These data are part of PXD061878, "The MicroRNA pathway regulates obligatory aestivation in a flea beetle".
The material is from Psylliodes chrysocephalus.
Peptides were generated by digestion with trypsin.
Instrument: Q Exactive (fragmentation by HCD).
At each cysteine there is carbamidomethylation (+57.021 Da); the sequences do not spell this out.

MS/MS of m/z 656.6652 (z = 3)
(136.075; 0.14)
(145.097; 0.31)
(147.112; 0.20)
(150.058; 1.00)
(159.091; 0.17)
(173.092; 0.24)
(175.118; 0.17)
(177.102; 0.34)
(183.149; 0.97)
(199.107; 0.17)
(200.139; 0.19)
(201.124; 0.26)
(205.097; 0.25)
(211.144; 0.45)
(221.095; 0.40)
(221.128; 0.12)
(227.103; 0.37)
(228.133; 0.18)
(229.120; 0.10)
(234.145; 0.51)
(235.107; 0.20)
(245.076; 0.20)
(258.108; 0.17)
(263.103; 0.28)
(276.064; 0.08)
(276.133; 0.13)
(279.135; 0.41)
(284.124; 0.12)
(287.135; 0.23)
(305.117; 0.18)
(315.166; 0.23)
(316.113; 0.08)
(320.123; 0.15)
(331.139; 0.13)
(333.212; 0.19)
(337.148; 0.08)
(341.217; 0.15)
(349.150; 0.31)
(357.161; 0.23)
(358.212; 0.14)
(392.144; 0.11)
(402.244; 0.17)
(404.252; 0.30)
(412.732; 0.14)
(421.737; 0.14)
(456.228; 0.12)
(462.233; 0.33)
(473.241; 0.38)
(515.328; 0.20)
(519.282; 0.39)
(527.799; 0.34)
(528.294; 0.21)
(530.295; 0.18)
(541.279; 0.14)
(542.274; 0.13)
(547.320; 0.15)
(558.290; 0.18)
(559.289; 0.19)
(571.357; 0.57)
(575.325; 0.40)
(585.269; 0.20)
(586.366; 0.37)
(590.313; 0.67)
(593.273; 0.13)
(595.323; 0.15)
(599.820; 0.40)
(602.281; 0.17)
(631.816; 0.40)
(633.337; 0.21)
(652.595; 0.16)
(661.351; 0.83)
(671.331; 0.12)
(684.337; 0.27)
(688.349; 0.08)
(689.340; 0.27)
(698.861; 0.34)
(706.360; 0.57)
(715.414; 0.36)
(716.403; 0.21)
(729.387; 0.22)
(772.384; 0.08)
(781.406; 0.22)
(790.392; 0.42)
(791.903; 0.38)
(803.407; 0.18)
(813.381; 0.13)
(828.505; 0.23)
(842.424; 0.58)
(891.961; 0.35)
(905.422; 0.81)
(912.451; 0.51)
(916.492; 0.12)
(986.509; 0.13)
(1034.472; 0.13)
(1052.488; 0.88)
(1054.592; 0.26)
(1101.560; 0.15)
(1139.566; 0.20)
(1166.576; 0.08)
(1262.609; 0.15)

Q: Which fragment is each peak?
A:
1052.488 → y10
661.351 → y7
905.422 → y9
590.313 → y6
706.360 → b6
234.145 → y2
790.392 → y8
631.816 → y12++
575.325 → b5
519.282 → y5
473.241 → int. PIFD
462.233 → b4
349.150 → b3
404.252 → y4
689.340 → b6-NH3
315.166 → int. SNL
235.107 → b2
147.112 → y1
333.212 → y3
558.290 → b5-NH3
803.407 → b7
602.281 → int. PIFDE
258.108 → int. AAD
341.217 → int. NLL
1262.609 → y12
547.320 → a5
358.212 → int. PIF
331.139 → b3-H2O
1034.472 → y10-H2O
916.492 → b8
392.144 → int. FDE
316.113 → int. DEA
688.349 → b6-H2O
772.384 → y8-H2O

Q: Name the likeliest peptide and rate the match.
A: FSNLLMPIFDEAADAVSK
Probability: 0.99
Alternatives: nothing close
Probable second peptide in the scan: LDPMQVEVPEIEALLNR, 3+, precursor 656.02. Ions: y1 175.118, y3 402.244, y4 515.328, b5 585.269, y5 586.366, b6 684.337, b7 813.381, b8 912.451, y9 1054.592